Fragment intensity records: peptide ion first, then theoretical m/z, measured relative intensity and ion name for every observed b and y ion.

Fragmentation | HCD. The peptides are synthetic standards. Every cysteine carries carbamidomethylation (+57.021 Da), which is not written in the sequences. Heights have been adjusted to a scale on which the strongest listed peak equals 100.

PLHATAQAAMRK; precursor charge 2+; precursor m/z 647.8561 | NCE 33
(147.113, 2) y1
(211.144, 4) b2
(303.214, 3) y2
(348.203, 23) b3
(419.240, 11) b4
(434.254, 2) y3
(474.258, 2) y9++
(505.292, 4) y4
(520.288, 4) b5
(542.788, 100) y10++
(574.803, 6) b11++
(576.329, 6) y5
(591.325, 3) b6
(599.330, 15) y11++
(704.387, 11) y6
(719.383, 3) b7
(775.424, 16) y7
(861.458, 1) b9
(876.472, 45) y8
(947.509, 53) y9
(1084.568, 15) y10
(1197.652, 2) y11

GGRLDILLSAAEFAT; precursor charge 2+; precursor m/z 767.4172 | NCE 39
(120.066, 24) y1
(191.103, 16) y2
(271.151, 14) b3
(338.171, 3) y3
(363.219, 11) b7++
(384.235, 3) b4
(419.761, 17) b8++
(463.277, 14) b9++
(498.795, 6) b10++
(499.262, 77) b5
(612.346, 54) b6
(725.430, 87) b7
(838.515, 52) b8
(925.547, 33) b9
(996.584, 48) b10
(1067.621, 42) b11
(1196.663, 100) b12
(1343.732, 5) b13

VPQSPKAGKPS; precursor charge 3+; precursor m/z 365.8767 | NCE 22
(203.103, 4) y2
(386.222, 1) y8++
(450.251, 7) y9++
(459.256, 1) y5
(498.777, 100) y10++
(684.404, 2) y7
(771.436, 3) y8

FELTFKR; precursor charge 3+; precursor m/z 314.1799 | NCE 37
(175.119, 100) y1
(225.645, 6) y3++
(276.169, 17) y4++
(277.118, 6) b2
(303.214, 49) y2
(450.282, 62) y3
(551.330, 88) y4
(664.414, 7) y5

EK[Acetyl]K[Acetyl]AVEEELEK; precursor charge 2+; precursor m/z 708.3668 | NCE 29
(147.113, 14) y1
(276.155, 16) y2
(300.155, 17) b2
(389.239, 19) y3
(470.261, 18) b3
(518.282, 17) y4
(541.298, 4) b4
(558.793, 13) y9++
(640.366, 4) b5
(643.846, 11) y10++
(647.325, 21) y5
(769.409, 2) b6
(776.367, 64) y6
(875.436, 59) y7
(946.473, 100) y8
(1027.494, 2) b8
(1116.578, 65) y9
(1140.578, 1) b9

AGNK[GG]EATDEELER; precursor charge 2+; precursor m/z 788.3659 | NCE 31
(129.066, 1) b2
(175.119, 13) y1
(243.109, 4) b3
(304.162, 8) y2
(417.246, 12) y3
(485.247, 25) b4
(546.288, 12) y4
(614.289, 19) b5
(667.315, 33) y10++
(675.331, 20) y5
(685.326, 11) b6
(724.337, 17) y11++
(752.847, 8) y12++
(786.374, 5) b7
(790.358, 26) y6
(891.405, 55) y7
(901.401, 3) b8
(962.443, 100) y8
(1030.444, 2) b9
(1091.485, 79) y9
(1159.486, 3) b10
(1333.623, 6) y10

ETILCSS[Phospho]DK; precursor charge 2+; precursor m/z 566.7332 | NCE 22
(147.113, 7) y1
(231.098, 22) b2
(344.182, 16) b3
(395.146, 22) y6++
(429.138, 9) y3
(451.688, 19) y7++
(457.266, 6) b4
(502.212, 4) y8++
(516.170, 40) y4
(676.201, 97) y5
(789.285, 100) y6
(902.369, 41) y7

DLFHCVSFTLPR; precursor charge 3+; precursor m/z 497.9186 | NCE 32
(175.119, 13) y1
(229.118, 15) b2
(243.655, 1) y4++
(272.172, 49) y2
(317.190, 2) y5++
(337.142, 1) b5++
(385.256, 34) y3
(386.676, 1) b6++
(430.192, 5) b7++
(486.303, 100) y4
(513.246, 12) b4
(558.785, 9) y9++
(632.319, 7) y10++
(633.372, 51) y5
(673.276, 18) b5
(720.404, 33) y6
(772.345, 12) b6
(819.472, 6) y7
(859.377, 11) b7
(979.503, 16) y8
(1006.445, 1) b8

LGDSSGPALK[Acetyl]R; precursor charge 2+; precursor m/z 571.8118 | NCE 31
(171.113, 20) b2
(175.119, 13) y1
(286.140, 31) b3
(313.703, 18) y5++
(342.214, 7) y6++
(345.224, 24) y2
(373.172, 7) b4
(385.730, 2) y7++
(429.246, 1) y8++
(458.309, 19) y3
(460.204, 2) b5
(515.270, 1) y10++
(517.225, 1) b6
(529.346, 9) y4
(626.398, 85) y5
(683.420, 100) y6
(770.452, 64) y7
(857.484, 39) y8
(972.511, 20) y9
(1029.532, 43) y10

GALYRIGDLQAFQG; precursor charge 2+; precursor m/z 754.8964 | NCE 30
(129.066, 3) b2
(204.098, 73) y2
(242.150, 22) b3
(351.166, 28) y3
(422.203, 6) y4
(423.727, 5) b8++
(480.269, 15) b9++
(544.298, 42) b10++
(561.314, 32) b5
(579.817, 39) b11++
(653.351, 4) b12++
(674.398, 14) b6
(731.420, 9) b7
(846.447, 66) b8
(959.531, 44) b9
(1087.589, 73) b10
(1104.580, 6) y10
(1158.627, 100) b11
(1267.643, 4) y11
(1305.695, 70) b12

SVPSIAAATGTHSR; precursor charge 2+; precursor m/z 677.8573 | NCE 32
(175.119, 2) y1
(187.108, 6) b2
(262.151, 3) y2
(399.210, 3) y3
(400.704, 2) y8++
(436.223, 3) y9++
(484.277, 1) b5
(492.765, 7) y10++
(500.258, 3) y4
(536.281, 6) y11++
(557.279, 16) y5
(584.807, 100) y12++
(658.327, 26) y6
(729.364, 37) y7
(800.401, 47) y8
(871.438, 63) y9
(984.522, 11) y10
(1071.554, 13) y11
(1168.607, 19) y12

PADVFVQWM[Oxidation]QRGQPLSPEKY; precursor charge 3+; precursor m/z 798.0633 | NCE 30
(169.097, 30) b2
(182.081, 2) y1
(284.124, 100) b3
(310.176, 32) y2
(383.193, 42) b4
(439.219, 2) y3
(530.261, 24) b5
(536.271, 41) y4
(587.814, 1) y10++
(623.304, 19) y5
(629.329, 9) b6
(651.844, 1) y11++
(716.346, 1) b12++
(725.361, 5) y12++
(736.388, 1) y6
(757.388, 4) b7
(780.375, 8) b13++
(818.401, 8) y13++
(833.440, 20) y7
(882.430, 14) y14++
(885.443, 1) b15++
(928.959, 1) b16++
(931.965, 14) y15++
(943.467, 1) b8
(1005.499, 23) y16++
(1018.520, 2) y9
(1055.033, 7) y17++
(1112.546, 16) y18++
(1148.065, 11) y19++
(1449.715, 1) y12
(1559.742, 2) b13

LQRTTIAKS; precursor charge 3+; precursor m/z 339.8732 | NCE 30
(106.050, 20) y1
(199.629, 6) b3++
(209.637, 1) y4++
(234.145, 64) y2
(242.150, 7) b2
(250.153, 1) b4++
(300.677, 4) b5++
(305.182, 41) y3
(388.735, 14) y7++
(398.251, 9) b3
(418.266, 13) y4
(452.764, 39) y8++
(499.299, 7) b4
(519.314, 4) y5
(600.346, 100) b5
(713.430, 7) b6
(784.468, 6) b7